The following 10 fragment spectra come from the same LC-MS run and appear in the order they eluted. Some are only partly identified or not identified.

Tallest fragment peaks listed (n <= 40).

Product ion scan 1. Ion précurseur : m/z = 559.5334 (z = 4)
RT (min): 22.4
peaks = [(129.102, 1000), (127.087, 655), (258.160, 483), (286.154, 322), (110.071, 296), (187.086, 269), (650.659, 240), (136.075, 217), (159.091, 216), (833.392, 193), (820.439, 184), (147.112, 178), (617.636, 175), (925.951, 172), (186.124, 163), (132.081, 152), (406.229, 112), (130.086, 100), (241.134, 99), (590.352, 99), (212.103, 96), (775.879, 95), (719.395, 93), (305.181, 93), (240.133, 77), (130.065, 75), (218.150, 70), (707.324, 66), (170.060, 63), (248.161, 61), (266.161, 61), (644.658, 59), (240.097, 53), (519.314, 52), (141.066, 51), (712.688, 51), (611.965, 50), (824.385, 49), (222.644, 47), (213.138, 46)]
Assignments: 147.11 -> y1 +K; 218.15 -> y2 +A; 305.18 -> y3 +S; 406.23 -> y4 +T; 519.31 -> y5 +L; 590.35 -> y6 +A; 719.40 -> y7 +E; 820.44 -> y8 +T; 775.88 -> y14^2; 833.39 -> y15^2 +D; 925.95 -> y17^2 +GK; 617.64 -> y17^3; 650.66 -> y18^3 +V; 712.69 -> y19^3 +W; 286.15 -> b2 +VW; 129.10 -> y1-H2O; 130.09 -> y1-NH3; 824.39 -> y15-H2O^2; 258.16 -> a2; 186.12 -> int. GK; 159.09 -> imm(W)
Best candidate: VWVGKDSQEEEKTEALTSAK (almost certain)
Mods: none
Intensity explained: 62%

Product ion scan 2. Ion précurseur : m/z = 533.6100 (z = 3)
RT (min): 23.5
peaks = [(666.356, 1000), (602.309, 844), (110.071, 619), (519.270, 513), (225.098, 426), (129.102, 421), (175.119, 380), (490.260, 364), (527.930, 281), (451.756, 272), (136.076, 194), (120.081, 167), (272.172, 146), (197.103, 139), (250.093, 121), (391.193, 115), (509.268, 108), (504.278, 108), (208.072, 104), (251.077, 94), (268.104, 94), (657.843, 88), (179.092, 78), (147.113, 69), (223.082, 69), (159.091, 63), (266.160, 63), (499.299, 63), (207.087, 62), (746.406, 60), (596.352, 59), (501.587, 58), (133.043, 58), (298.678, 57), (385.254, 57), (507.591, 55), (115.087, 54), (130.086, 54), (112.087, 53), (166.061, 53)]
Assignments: 175.12 -> y1 +R; 391.19 -> y3 +SE; 504.28 -> y4 +I; 746.41 -> y6 +EL; 451.76 -> y7^2 +R; 509.27 -> y8^2 +D; 602.31 -> y9^2 +W; 666.36 -> y10^2 +K; 490.26 -> y11^3 +H; 268.10 -> b2 +(carb)-SH; 657.84 -> y10-NH3^2; 250.09 -> b2-H2O; 527.93 -> parent-NH3^3; 266.16 -> int. HK; 110.07 -> imm(H); 112.09 -> imm(R-NH3); 159.09 -> imm(W)
Best candidate: (carb)-SHKWDRELISER (highly likely)
Mods: carbamylation on the N-terminus
Intensity explained: 60%

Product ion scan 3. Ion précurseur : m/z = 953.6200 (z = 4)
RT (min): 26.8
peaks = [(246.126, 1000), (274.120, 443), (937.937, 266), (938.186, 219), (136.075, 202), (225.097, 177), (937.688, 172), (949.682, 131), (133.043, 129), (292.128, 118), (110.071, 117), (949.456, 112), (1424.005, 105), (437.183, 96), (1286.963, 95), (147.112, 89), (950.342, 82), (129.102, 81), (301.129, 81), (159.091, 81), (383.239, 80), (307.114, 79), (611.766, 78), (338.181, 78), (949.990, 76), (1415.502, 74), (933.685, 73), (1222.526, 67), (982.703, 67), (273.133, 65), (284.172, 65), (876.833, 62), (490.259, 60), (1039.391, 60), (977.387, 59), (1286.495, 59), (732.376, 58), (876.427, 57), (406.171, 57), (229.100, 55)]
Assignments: 147.11 -> y1 +K; 284.17 -> y2 +H; 383.24 -> y3 +V; 732.38 -> y6 +PHD; 876.43 -> y8 +SG; 1222.53 -> y11 +GC(cam)E; 611.77 -> y11^2; 876.83 -> y16^2; 1286.50 -> y23^2; 1424.01 -> y25^2 +C(cam)D; 949.68 -> y25^3; 982.70 -> y26^3 +V; 274.12 -> b2 +C(cam)I; 437.18 -> b3 +Y; 129.10 -> y1-H2O; 1415.50 -> y25-NH3^2; 133.04 -> a1; 246.13 -> a2; 273.13 -> int. NW-CO; 292.13 -> int. YQ; 301.13 -> int. NW; 406.17 -> int. YQN; 110.07 -> imm(H); 136.08 -> imm(Y); 159.09 -> imm(W)
Best candidate: C(cam)IYQNWVC(cam)DGEDDC(cam)KDNGDEDGC(cam)ESGPHDVHK with an M+1 precursor (highly likely)
Mods: carbamidomethylation on C1, carbamidomethylation on C8, carbamidomethylation on C14 and carbamidomethylation on C23
Intensity explained: 68%

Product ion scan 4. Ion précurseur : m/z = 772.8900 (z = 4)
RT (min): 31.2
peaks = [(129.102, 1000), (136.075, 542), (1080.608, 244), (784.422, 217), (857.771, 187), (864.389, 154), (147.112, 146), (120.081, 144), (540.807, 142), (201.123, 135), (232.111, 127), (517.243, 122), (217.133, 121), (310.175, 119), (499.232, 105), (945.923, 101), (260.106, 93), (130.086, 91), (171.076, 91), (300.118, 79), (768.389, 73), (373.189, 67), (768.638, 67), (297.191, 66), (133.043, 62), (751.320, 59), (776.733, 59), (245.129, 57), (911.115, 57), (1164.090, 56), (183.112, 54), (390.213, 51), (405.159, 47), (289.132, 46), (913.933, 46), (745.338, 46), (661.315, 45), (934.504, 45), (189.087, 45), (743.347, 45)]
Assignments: 147.11 -> y1 +K; 310.18 -> y2 +Y; 784.42 -> y6; 1080.61 -> y9 +PAK; 540.81 -> y9^2; 1164.09 -> y20^2; 857.77 -> y22^3 +PF; 911.12 -> y23^3 +C(cam); 517.24 -> b4; 129.10 -> y1-H2O; 130.09 -> y1-NH3; 499.23 -> b4-H2O; 743.35 -> b6-H2O; 913.93 -> b16-H2O^2; 201.12 -> a2; 768.39 -> parent-NH3^4; 217.13 -> int. PF-CO; 245.13 -> int. PF; 289.13 -> int. KC(cam); 297.19 -> int. PAK; 405.16 -> int. C(cam)PF; 120.08 -> imm(F); 133.04 -> imm(C(cam)); 136.08 -> imm(Y); 768.64 -> parent-NH3^4 iso1
Best candidate: EVKC(cam)PFPSRPDNGFVNYPAKPTLYYK with an M+1 precursor (highly likely)
Mods: carbamidomethylation on C4
Intensity explained: 78%

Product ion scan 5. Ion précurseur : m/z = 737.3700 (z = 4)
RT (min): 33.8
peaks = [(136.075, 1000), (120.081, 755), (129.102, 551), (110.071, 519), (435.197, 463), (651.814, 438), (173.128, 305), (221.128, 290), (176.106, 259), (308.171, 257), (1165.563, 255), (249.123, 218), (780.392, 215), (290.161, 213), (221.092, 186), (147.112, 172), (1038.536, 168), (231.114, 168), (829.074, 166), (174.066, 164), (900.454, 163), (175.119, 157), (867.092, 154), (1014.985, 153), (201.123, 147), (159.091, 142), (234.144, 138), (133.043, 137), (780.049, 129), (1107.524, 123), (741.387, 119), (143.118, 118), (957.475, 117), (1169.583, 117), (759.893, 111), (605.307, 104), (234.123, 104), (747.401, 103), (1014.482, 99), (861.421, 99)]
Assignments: 147.11 -> y1 +K; 747.40 -> y7; 1169.58 -> y21^2; 780.05 -> y21^3; 829.07 -> y22^3 +F; 867.09 -> y23^3 +N; 249.12 -> b2 +FT; 129.10 -> y1-H2O; 1107.52 -> y10-NH3; 231.11 -> b2-H2O; 221.13 -> a2; 120.08 -> imm(F); 136.08 -> imm(Y)
Best candidate: FTVNFGDTEEAKKQINDYVEKGTQGK (about even)

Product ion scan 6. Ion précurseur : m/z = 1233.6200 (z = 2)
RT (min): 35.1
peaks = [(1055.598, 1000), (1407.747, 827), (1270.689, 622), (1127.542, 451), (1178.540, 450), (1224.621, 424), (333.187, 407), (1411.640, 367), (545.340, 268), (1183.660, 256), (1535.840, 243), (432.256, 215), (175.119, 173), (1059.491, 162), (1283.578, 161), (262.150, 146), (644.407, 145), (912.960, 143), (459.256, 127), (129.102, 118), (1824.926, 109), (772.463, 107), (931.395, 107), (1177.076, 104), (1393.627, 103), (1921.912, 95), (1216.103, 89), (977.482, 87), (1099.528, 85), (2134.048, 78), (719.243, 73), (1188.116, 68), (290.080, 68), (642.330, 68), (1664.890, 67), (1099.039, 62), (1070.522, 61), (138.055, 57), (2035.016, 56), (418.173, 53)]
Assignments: 175.12 -> y1 +R; 262.15 -> y2 +S; 333.19 -> y3 +A; 432.26 -> y4 +V; 545.34 -> y5 +L; 644.41 -> y6 +V; 772.46 -> y7 +Q; 1055.60 -> y9 +PW; 1183.66 -> y10 +Q; 1270.69 -> y11 +S; 1407.75 -> y12 +H; 1535.84 -> y13 +K; 1664.89 -> y14 +E; 1824.93 -> y15 +C(cam); 912.96 -> y15^2; 977.48 -> y16^2 +E; 1070.52 -> y17^2 +W; 1099.04 -> y18^2 +G; 1127.54 -> y19^2 +G; 1177.08 -> y20^2 +V; 931.40 -> b8; 1059.49 -> b9 +K; 1283.58 -> b11 +HS; 1411.64 -> b12 +Q; 1921.91 -> b16; 2134.05 -> b18 +LV; 1178.54 -> b10-H2O; 1393.63 -> b12-H2O; 1224.62 -> parent-H2O^2; 290.08 -> int. EC(cam); 418.17 -> int. C(cam)EK
Best candidate: IVGGWEC(cam)EKHSQPWQVLVASR (almost certain)
Mods: carbamidomethylation on C7
Intensity explained: 91%

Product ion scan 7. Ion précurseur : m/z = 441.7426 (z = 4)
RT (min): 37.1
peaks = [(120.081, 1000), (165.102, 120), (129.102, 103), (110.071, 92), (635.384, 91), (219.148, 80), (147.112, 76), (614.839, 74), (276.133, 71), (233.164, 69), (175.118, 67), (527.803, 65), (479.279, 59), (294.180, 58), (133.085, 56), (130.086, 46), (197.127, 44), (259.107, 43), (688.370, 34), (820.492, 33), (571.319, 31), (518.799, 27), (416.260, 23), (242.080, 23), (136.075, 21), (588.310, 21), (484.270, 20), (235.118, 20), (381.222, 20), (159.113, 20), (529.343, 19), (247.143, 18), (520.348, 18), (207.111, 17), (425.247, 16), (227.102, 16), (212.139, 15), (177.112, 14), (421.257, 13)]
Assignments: 147.11 -> y1 +K; 294.18 -> y2 +F; 520.35 -> y4 +LL; 635.38 -> y5 +D; 820.49 -> y7 +GK; 479.28 -> y8^2 +H; 527.80 -> y9^2 +P; 571.32 -> y10^2 +S; 381.22 -> y10^3; 614.84 -> y11^2 +S; 688.37 -> y12^2 +F; 276.13 -> b2 +FQ; 129.10 -> y1-H2O; 130.09 -> y1-NH3; 518.80 -> y9-H2O^2; 259.11 -> b2-NH3; 235.12 -> int. PH; 110.07 -> imm(H); 120.08 -> imm(F)
Best candidate: FQLFSSPHGKDLLFK (almost certain)
Mods: none
Intensity explained: 74%

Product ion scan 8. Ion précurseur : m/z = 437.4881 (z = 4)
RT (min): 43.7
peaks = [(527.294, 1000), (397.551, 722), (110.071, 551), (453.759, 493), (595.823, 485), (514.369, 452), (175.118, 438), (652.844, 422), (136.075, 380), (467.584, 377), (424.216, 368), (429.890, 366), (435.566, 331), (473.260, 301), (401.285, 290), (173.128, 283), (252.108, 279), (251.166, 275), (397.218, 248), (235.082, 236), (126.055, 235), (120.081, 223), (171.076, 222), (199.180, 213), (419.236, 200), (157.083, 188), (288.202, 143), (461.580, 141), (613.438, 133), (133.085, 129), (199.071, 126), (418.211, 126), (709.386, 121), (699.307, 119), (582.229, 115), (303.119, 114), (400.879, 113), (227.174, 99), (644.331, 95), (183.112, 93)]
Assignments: 175.12 -> y1 +R; 251.17 -> y4^2 +VAR; 397.22 -> y6^2 +YE; 453.76 -> y7^2 +L; 527.29 -> y8^2 +F; 595.82 -> y9^2 +H; 397.55 -> y9^3; 652.84 -> y10^2 +N; 435.57 -> y10^3; 709.39 -> y11^2 +L; 473.26 -> y11^3; 644.33 -> y10-NH3^2; 199.07 -> b2-H2O; 199.18 -> int. LL-CO; 227.17 -> int. LL; 252.11 -> int. NH; 110.07 -> imm(H); 120.08 -> imm(F); 136.08 -> imm(Y)
Best candidate: ESLLNHFLYEVARR (almost certain)
Mods: none
Intensity explained: 60%

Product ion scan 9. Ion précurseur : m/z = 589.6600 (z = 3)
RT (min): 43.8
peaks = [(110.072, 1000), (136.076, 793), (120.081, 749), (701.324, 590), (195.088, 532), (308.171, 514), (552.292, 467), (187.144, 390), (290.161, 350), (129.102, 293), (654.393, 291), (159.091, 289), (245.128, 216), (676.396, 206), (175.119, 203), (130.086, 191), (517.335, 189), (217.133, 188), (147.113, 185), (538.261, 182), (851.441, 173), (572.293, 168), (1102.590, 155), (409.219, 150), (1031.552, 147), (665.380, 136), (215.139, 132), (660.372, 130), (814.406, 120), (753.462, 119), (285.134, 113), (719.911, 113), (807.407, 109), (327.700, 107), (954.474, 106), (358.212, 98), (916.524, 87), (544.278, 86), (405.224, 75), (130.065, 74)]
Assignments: 147.11 -> y1 +K; 517.34 -> y5; 654.39 -> y6 +H; 327.70 -> y6^2; 753.46 -> y7 +V; 916.52 -> y8 +Y; 1031.55 -> y9 +D; 1102.59 -> y10 +A; 195.09 -> b2 +HG; 308.17 -> b3 +I; 405.22 -> b4 +P; 552.29 -> b5 +F; 665.38 -> b6 +L; 851.44 -> b8 +AD; 129.10 -> y1-H2O; 130.09 -> y1-NH3; 290.16 -> b3-H2O; 217.13 -> int. PF-CO; 245.13 -> int. PF; 358.21 -> int. IPF; 544.28 -> int. PFLAD; 110.07 -> imm(H); 120.08 -> imm(F); 136.08 -> imm(Y)
Best candidate: HGIPFLADYVHSLGLK (almost certain)
Mods: none
Intensity explained: 70%
Probable second peptide in the scan: KDVFLGM(ox)FLYEYAR, 3+, precursor 589.97. Ions: 175.12 -> y1; 409.22 -> y3; 538.26 -> y4; 660.37 -> b6; 701.32 -> y5; 807.41 -> b7; 814.41 -> y6; 954.47 -> b8

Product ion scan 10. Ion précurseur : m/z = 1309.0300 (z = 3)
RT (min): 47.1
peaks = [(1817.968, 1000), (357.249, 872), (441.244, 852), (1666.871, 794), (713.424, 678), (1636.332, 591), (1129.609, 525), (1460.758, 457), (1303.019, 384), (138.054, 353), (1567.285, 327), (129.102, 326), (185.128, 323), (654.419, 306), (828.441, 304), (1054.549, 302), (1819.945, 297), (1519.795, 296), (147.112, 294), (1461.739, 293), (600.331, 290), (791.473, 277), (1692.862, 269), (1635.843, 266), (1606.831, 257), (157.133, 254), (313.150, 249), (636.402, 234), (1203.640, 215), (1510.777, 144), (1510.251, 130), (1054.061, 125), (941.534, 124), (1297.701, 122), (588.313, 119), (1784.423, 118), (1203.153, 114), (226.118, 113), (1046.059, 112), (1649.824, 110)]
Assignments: 147.11 -> y1 +K; 357.25 -> y3 +PI; 600.33 -> y6 +GGE; 713.42 -> y7 +L; 828.44 -> y8 +D; 941.53 -> y9 +I; 1297.70 -> y12 +QEV; 1460.76 -> y13 +Y; 1817.97 -> y16 +PFI; 1129.61 -> y21^2; 1203.15 -> y22^2 +F; 1567.29 -> y28^2; 1635.84 -> y29^2 +H; 185.13 -> b2 +AI; 654.42 -> b6; 791.47 -> b7 +H; 1519.80 -> b13; 1666.87 -> b14 +F; 1054.06 -> b19^2; 1784.42 -> b32^2; 129.10 -> y1-H2O; 636.40 -> b6-H2O; 1649.82 -> b14-NH3; 157.13 -> a2; 1303.02 -> parent-NH3^3; 226.12 -> int. PAG; 313.15 -> int. PAGS; 441.24 -> int. PAGSK; 1636.33 -> y29^2 iso1
Best candidate: AILDKLHNLNSNWFPAGSKPFIYQEVIDLGGEPIK with an M+1 precursor (highly likely)
Mods: none
Intensity explained: 81%

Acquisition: Taxon: Homo sapiens. Recorded for this sample: material: urine; clinical group: healthy; extract: protein fraction (ultrafiltration retentate, digested); fraction: fraction 7-9; method: LC-MS/MS, Q Exactive. The data were collected using HCD fragmentation.